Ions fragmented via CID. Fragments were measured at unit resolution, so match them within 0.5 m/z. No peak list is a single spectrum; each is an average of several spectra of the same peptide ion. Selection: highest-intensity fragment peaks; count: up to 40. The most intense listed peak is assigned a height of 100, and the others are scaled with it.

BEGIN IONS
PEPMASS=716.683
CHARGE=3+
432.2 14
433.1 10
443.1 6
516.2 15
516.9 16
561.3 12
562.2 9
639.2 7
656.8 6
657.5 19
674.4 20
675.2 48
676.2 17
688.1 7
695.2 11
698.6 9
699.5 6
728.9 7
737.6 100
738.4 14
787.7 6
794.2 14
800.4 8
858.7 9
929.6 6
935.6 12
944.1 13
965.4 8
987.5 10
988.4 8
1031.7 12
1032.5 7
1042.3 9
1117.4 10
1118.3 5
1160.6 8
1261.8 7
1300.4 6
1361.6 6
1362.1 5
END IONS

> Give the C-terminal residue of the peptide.
R, arginine.

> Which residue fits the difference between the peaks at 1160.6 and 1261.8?
A difference of 101.2 is observed; it matches threonine (T), residue mass 101.0.

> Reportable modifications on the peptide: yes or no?
Nope.

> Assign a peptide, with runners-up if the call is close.
TEDSEIPDTEPFILEGLSR
How sure: high, 99%

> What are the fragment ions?
y(4)	432.2
y(5)	561.3
y(6)	674.4
y(9)	1031.7
y(9)^2	516.2
y(10)	1160.6
y(11)	1261.8
y(13)^2	737.6
b(6)	675.2
b(9)	988.4
b(10)	1117.4
b(12)	1361.6
b(17)^2	944.1
b(18)^2	987.5
y(14)^2 or b(14)^2	794.2
y(15)^2 or b(15)^2	858.7
b(6) iso1	676.2
y(9) iso1	1032.5
b(10) iso1	1118.3

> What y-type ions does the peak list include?
y4, y5, y6, y9, y10, y11 and y13.

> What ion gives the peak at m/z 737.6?
m/z 737.6: y(13)^2, the last 13 residues (PDTEPFILEGLSR), charge 2+.